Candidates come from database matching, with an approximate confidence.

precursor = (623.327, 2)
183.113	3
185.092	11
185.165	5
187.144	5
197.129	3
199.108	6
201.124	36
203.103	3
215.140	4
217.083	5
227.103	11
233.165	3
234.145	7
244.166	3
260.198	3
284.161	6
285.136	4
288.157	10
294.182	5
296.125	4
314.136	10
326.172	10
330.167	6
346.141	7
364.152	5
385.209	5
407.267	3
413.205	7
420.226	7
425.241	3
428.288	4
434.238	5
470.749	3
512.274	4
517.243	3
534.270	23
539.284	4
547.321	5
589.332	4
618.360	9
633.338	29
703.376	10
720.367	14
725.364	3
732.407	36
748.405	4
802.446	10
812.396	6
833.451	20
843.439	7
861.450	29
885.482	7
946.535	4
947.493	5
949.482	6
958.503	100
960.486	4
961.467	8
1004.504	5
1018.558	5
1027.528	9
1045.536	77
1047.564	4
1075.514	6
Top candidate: TVSPEVVNWSK 99%
Modifications: none
Chemical formula: C56H88N14O18
Bond coverage: 8 of 10
Observed mass: 1244.639 Da
Residues whose order the peaks leave open: T1-V2, S10-K11
Marked peaks:
183.113,b2-H2O
185.092,internal SP
199.108,internal PE-CO
201.124,b2
227.103,internal PE
234.145,y2
284.161,internal VSP
288.157,b3
296.125,internal SPE-H2O
314.136,internal SPE
326.172,internal PEV
385.209,b4
413.205,internal VSPE
420.226,y3
425.241,internal PEVV
470.749,y8-H2O(2+)
517.243,y4-NH3
534.270,y4
539.284,internal PEVVN
633.338,y5
725.364,internal PEVVNW
732.407,y6
843.439,y7-H2O
861.450,y7
958.503,y8
1027.528,y9-H2O
1045.536,y9

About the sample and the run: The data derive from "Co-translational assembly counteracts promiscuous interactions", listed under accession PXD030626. The sample under study is from Saccharomyces cerevisiae. Sample conditions: material: affinity pull-down eluate. The protease used was trypsin. Run on Orbitrap Fusion Lumos. Multiply charged fragments may be listed at their singly charged m/z, since the data were charge-deconvoluted.